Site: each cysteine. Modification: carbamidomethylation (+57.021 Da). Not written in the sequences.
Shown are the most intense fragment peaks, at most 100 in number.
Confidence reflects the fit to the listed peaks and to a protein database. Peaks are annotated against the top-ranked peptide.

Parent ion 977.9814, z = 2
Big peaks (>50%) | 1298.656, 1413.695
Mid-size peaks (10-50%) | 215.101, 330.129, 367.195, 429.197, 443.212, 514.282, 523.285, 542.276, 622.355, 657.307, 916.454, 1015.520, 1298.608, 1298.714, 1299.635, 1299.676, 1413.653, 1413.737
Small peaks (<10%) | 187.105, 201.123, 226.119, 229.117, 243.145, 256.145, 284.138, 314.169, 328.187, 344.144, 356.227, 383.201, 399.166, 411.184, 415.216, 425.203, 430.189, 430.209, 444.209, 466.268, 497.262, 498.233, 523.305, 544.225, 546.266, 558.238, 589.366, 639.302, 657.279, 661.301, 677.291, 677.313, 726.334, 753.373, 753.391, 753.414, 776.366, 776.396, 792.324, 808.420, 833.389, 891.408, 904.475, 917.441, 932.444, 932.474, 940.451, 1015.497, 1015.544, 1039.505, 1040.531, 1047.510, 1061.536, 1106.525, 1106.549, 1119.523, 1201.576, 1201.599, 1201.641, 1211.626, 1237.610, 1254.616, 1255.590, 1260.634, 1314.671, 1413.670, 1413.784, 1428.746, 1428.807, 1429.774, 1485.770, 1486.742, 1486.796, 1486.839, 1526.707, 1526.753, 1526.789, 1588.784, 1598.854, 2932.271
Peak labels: 187.105 -> a2 | 201.123 -> int(DI-CO) | 215.101 -> b2 | 229.117 -> int(DI) | 256.145 -> int(PW-CO) | 284.138 -> int(PW) | 314.169 -> b3 | 328.187 -> int(VDI) | 330.129 -> int(DVD) | 344.144 -> int(DID) | 367.195 -> y3 | 399.166 -> int(DPW) | 411.184 -> b4-H2O | 429.197 -> b4 | 443.212 -> int(DVDI) | 466.268 -> y4 | 498.233 -> int(DPWV) | 514.282 -> a5 | 523.285 -> y5 | 542.276 -> b5 | 546.266 -> int(PWVY) | 622.355 -> y6 | 639.302 -> b6-H2O | 657.307 -> b6 | 677.313 -> int(PWVYM) | 753.391 -> y7 | 916.454 -> y8 | 940.451 -> b8 | 1015.520 -> y9 | 1039.505 -> b9 | 1201.599 -> y10 | 1298.656 -> y11 | 1413.695 -> y12 | 1588.784 -> b14
Candidate: VDVDIDPWVYMVGVGYK (secure)
Modifications: none
Calculated monoisotopic mass: 1953.9546 Da
Matched intensity: 59%
Bond coverage: 13 of 16
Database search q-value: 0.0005

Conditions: Biological source: Pseudomonas syringae. Recorded for this sample: material: culture supernatant (secretome); medium: hrp-inducing minimal medium (HIM). Protein digestion was performed with trypsin. Mass spectrometer: TripleTOF 5600.